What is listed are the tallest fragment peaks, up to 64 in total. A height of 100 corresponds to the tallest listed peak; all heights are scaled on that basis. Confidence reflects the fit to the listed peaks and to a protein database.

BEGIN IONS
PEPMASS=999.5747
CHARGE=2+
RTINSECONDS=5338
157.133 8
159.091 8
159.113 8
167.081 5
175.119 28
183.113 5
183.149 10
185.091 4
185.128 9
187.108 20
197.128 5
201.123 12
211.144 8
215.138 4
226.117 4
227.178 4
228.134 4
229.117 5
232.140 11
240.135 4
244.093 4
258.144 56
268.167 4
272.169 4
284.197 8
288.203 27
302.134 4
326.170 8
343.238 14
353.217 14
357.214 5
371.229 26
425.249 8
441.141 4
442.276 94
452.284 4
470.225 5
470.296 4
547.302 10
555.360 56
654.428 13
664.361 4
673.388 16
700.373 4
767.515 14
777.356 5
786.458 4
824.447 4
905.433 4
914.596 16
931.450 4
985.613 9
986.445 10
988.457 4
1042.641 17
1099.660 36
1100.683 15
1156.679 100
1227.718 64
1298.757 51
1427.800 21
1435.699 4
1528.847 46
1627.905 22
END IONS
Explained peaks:
* 175.12 = y1
* 232.14 = y2
* 442.28 = y4
* 555.36 = y5
* 654.43 = y6
* 767.52 = y7
* 985.61 = y9
* 1042.64 = y10
* 1099.66 = y11
* 1156.68 = y12
* 1227.72 = y13
* 1298.76 = y14
* 1427.80 = y15
* 1528.85 = y16
* 1627.91 = y17
* 187.11 = b2
* 258.14 = b3
* 371.23 = b4
* 470.30 = b5
* 425.25 = y4-NH3
* 240.14 = b3-H2O
* 353.22 = b4-H2O
* 452.28 = b5-H2O
* 824.45 = b9-H2O
* 159.11 = a2
* 157.13 = internal-AI-CO
* 183.11 = internal-VT-H2O
* 183.15 = internal-LP-CO
* 185.13 = internal-AI
* 201.12 = internal-VT
* 211.14 = internal-LP
* 268.17 = internal-PLG
* 284.20 = internal-VAI
* 302.13 = internal-TEA
First choice: SVAIVTEAAGGGAFLVLPLGR
Probability correct: 99%
Intensity explained: 79%; Protein match: Coronin (DPMN_178952, A0A9D4EDQ1); Taxon: Dreissena polymorpha; Order taken from the database: S1-V2, A13-F14, P18-L19

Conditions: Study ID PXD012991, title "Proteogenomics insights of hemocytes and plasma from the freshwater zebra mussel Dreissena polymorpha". The sample was taken from Dreissena polymorpha. Enzyme: trypsin. For these measurements the instrument was Q Exactive.